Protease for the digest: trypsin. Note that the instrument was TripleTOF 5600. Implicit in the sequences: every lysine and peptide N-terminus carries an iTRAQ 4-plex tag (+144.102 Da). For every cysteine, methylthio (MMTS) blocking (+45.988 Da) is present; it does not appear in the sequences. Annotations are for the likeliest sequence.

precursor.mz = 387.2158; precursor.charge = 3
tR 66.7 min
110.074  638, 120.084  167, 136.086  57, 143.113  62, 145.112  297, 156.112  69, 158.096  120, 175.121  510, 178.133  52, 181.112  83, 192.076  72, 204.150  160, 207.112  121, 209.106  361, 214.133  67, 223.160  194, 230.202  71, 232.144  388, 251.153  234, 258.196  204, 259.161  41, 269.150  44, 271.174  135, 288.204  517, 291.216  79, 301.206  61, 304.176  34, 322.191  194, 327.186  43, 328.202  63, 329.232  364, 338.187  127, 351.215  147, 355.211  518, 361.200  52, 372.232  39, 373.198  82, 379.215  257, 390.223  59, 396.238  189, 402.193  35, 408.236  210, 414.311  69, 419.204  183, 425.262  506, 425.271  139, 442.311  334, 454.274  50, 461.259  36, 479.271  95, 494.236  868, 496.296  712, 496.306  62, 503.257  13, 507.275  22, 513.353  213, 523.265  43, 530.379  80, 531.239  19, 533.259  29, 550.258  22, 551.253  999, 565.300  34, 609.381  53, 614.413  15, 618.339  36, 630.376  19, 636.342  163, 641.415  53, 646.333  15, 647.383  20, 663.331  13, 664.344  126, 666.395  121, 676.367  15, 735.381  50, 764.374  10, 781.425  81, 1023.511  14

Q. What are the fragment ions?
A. y1 +R 175.121, y2 +L 288.204, y3 +H 425.262, y4 +A 496.296, y5 +L 609.381, y6 +G 666.395, y7 +D 781.425, b1 +S 232.144, b2 +F 379.215, b3 +D 494.236, b4 +G 551.253, b5 +L 664.344, b6 +A 735.381, y2-NH3 271.174, y3-NH3 408.236, y4-NH3 479.271, b2-H2O 361.200, b5-H2O 646.333, a1 204.150, a2 351.215, a4 523.265, imm(H) 110.074

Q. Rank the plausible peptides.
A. {"SFDGLAHLR": "99%"}

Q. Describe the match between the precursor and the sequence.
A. Expected m/z 387.2162; deviation -1.0 ppm.

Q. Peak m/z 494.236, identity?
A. It is b3 at m/z 494.236: the first 3 residues (SFD), charge 1+.

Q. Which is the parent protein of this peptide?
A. Uncharacterized protein (DN052_14835, A0A2W1JZT8), residues 66 to 74.

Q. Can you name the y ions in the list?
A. y1, y2, y3, y4, y5, y6 and y7.